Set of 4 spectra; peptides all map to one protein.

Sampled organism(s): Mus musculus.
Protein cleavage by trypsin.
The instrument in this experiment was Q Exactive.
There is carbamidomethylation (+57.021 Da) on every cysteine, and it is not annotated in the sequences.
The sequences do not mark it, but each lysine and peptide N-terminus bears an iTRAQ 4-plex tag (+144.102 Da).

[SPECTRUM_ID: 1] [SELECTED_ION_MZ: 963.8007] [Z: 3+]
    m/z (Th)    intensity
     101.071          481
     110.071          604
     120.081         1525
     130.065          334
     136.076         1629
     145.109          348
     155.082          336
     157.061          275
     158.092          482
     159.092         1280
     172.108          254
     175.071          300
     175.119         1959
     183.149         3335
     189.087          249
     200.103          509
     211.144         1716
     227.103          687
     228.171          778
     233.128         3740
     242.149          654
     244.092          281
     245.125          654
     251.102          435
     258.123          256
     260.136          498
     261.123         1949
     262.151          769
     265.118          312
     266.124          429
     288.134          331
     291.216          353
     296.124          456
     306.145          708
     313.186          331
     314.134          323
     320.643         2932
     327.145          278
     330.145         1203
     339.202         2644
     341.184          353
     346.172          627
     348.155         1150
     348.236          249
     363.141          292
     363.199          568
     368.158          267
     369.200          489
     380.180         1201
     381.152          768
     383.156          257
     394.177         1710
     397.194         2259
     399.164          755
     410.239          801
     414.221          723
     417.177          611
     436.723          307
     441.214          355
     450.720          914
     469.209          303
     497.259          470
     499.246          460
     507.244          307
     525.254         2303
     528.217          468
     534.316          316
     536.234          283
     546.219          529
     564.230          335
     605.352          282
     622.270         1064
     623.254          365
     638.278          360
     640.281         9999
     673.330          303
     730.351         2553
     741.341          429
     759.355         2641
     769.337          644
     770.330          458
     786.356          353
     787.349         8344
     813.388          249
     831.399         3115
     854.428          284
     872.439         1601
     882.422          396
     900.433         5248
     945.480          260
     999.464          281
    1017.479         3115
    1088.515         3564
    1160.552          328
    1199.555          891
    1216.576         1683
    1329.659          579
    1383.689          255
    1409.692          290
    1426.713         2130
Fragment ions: 101.071 immonium Q | 110.071 immonium H | 120.081 immonium F | 136.076 immonium Y | 145.109 intact tag | 157.061 internal SS-H2O | 158.092 y1-NH3 | 159.092 immonium W | 172.108 internal QA-CO | 175.071 internal SS | 175.119 y1 | 183.149 internal LP-CO | 189.087 internal TS | 200.103 internal QA | 211.144 internal LP | 227.103 internal EP | 233.128 internal PY-CO | 242.149 internal LQ | 244.092 internal QD | 245.125 y2-NH3 | 251.102 internal YS | 258.123 internal AW | 260.136 b1 | 261.123 internal PY | 262.151 y2 | 265.118 internal YT | 266.124 internal HQ | 288.134 internal WT | 296.124 internal SEP-H2O | 306.145 internal TGF | 313.186 internal LQA | 314.134 internal SEP | 320.643 b4^2 | 330.145 internal PYS-H2O | 339.202 internal PLQ | 346.172 y3-NH3 | 348.155 internal PYS | 363.199 y3 | 368.158 internal GFY | 369.200 a2 | 381.152 internal HQD | 394.177 b5^2 | 397.194 b2 | 410.239 internal PLQA | 450.720 b6^2 | 469.209 internal TGFY | 497.259 a3 | 499.246 b7^2 | 507.244 b3-H2O | 525.254 b3 | 528.217 internal HQDF | 564.230 internal PYSSE | 622.270 b4-H2O | 623.254 b4-NH3 | 640.281 b4 | 673.330 y5 | 730.351 y6 | 759.355 a5 | 769.337 b5-H2O | 770.330 b5-NH3 | 787.349 b5 | 813.388 y7-H2O | 831.399 y7 | 872.439 a6 | 882.422 b6-H2O | 900.433 b6 | 999.464 y8-H2O | 1017.479 y8 | 1088.515 y9 | 1160.552 b8 | 1199.555 y10-NH3 | 1216.576 y10 | 1329.659 y11 | 1409.692 y12-NH3 | 1426.713 y12
Ranking: {"DHQDFLPYSSEPLQAWTGFYTSR": 0.90}

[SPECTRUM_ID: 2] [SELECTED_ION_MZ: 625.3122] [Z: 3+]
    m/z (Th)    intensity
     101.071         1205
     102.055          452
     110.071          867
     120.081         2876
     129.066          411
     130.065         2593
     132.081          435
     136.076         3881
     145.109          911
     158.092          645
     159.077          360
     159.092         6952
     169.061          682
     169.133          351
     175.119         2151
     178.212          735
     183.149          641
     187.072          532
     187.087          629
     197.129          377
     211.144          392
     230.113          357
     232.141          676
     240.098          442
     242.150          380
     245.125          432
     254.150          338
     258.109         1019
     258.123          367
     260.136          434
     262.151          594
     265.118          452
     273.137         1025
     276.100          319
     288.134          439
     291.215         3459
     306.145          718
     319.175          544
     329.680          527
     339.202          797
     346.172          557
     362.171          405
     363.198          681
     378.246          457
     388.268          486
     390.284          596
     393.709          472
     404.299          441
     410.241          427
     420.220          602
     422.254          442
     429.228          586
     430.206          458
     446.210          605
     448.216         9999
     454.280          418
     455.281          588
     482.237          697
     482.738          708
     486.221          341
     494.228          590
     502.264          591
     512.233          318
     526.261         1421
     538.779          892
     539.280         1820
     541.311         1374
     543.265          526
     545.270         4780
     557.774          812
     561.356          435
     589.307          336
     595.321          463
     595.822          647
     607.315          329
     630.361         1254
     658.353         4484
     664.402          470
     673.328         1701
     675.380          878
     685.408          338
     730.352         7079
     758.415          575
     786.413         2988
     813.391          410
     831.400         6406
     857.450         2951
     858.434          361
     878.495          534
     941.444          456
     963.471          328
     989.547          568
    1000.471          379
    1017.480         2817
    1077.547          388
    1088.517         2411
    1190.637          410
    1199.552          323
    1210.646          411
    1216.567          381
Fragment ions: 101.071 immonium Q | 102.055 immonium E | 120.081 immonium F | 136.076 immonium Y | 145.109 intact tag | 158.092 y1-NH3 | 159.077 internal TG | 159.092 immonium W | 175.119 y1 | 183.149 internal PL-CO | 211.144 internal PL | 232.141 b1 | 242.150 internal LQ | 245.125 y2-NH3 | 258.123 internal AW | 262.151 y2 | 265.118 internal YT | 288.134 internal WT | 306.145 internal TGF | 319.175 b2 | 339.202 internal PLQ | 346.172 y3-NH3 | 363.198 y3 | 410.241 internal PLQA | 420.220 a3 | 430.206 b3-H2O | 448.216 b3 | 526.261 y4 | 545.270 b4 | 630.361 a5 | 658.353 b5 | 673.328 y5 | 730.352 y6 | 758.415 a6 | 786.413 b6 | 813.391 y7-H2O | 831.400 y7 | 857.450 b7 | 1017.480 y8 | 1088.517 y9 | 1199.552 y10-NH3 | 1216.567 y10
Ranking: {"SSEPLQAWTGFYTSR": 0.99}

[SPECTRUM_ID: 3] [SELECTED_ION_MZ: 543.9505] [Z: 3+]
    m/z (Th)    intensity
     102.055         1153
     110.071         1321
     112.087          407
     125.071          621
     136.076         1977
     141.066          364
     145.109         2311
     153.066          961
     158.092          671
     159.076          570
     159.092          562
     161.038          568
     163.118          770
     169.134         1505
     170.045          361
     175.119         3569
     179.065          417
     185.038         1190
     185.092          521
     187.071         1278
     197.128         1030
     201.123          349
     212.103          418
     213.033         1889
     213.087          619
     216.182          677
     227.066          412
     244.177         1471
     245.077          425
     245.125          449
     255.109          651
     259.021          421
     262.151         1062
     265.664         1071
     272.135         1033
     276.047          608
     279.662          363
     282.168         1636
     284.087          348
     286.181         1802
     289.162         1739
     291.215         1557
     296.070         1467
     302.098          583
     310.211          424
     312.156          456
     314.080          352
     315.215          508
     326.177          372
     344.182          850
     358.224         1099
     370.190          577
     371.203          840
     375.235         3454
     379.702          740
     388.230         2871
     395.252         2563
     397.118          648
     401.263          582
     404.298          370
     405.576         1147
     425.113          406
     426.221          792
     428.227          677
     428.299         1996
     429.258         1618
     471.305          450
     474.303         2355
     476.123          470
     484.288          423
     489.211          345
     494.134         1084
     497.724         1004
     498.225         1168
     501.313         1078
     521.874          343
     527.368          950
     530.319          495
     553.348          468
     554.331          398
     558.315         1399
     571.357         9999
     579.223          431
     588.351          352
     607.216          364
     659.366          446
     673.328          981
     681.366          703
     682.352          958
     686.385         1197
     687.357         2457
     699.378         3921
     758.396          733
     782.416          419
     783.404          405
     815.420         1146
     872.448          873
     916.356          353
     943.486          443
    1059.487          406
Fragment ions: 102.055 immonium E | 110.071 immonium H | 112.087 immonium R-NH3 | 136.076 immonium Y | 145.109 intact tag | 158.092 y1-NH3 | 159.076 internal GE-CO | 169.134 internal PV-CO | 175.119 y1 | 185.092 internal DP-CO | 187.071 internal GE | 197.128 internal PV | 201.123 internal LS | 213.087 internal DP | 227.066 internal ED-H2O | 245.077 internal ED | 245.125 y2-NH3 | 262.151 y2 | 279.662 b3^2 | 282.168 b1 | 284.087 internal GED-H2O | 286.181 y5^2 | 302.098 internal GED | 310.211 internal PVL | 312.156 internal DPV | 344.182 b4^2 | 375.235 y3 | 379.702 b5^2 | 395.252 b2 | 474.303 y4 | 530.319 a3 | 553.348 y5-H2O | 554.331 y5-NH3 | 558.315 b3 | 571.357 y5 | 659.366 a4 | 686.385 y6 | 687.357 b4 | 758.396 b5 | 815.420 b6 | 872.448 y8 | 943.486 y9 | 1059.487 b8
Ranking: {"HLYEAGEDPVLSR": 0.99}

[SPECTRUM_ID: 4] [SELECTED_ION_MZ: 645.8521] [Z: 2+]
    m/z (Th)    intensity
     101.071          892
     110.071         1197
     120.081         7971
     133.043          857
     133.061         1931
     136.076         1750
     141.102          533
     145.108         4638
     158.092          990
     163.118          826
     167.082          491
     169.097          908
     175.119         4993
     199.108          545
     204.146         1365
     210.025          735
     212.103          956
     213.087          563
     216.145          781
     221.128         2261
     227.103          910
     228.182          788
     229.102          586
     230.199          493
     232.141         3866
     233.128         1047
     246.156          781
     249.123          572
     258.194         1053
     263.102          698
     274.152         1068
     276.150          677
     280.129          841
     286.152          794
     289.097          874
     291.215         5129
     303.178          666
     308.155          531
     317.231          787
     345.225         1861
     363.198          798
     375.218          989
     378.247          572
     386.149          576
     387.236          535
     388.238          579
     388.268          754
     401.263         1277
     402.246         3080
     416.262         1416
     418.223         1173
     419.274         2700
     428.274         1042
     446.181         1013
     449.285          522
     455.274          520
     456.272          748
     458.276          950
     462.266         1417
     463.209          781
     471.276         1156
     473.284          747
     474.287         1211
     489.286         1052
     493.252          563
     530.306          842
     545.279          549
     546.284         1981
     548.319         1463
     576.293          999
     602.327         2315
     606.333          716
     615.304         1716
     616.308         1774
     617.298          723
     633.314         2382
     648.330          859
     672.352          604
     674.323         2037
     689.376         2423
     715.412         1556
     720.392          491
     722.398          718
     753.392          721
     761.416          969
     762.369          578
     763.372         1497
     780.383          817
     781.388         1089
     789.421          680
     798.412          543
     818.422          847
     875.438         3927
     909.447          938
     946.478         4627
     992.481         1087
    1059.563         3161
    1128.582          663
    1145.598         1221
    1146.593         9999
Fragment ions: 101.071 immonium Q | 133.043 immonium C(cam) | 145.108 intact tag | 158.092 y1-NH3 | 175.119 y1 | 204.146 a1 | 232.141 b1 | 286.152 y2-NH3 | 303.178 y2 | 317.231 a2 | 345.225 b2 | 388.268 a3 | 416.262 b3 | 446.181 y3-NH3 | 455.274 b4-H2O | 463.209 y3 | 473.284 b4 | 576.293 y4 | 602.327 b5 | 672.352 y5-NH3 | 689.376 y5 | 715.412 b6 | 818.422 y6 | 875.438 y7 | 946.478 y8 | 1059.563 y9
Ranking: {"SLAGELLCQR": 0.99}

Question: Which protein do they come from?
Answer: Epididymis-specific alpha-mannosidase (Man2b2, O54782).

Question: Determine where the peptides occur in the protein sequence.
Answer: DHQDFLPYSSEPLQAWTGFYTSR (343-365), SSEPLQAWTGFYTSR (351-365), SLAGELLCQR (700-709), HLYEAGEDPVLSR (929-941).

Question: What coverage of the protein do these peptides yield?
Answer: Coverage by residue: 46 of 1018 (5%).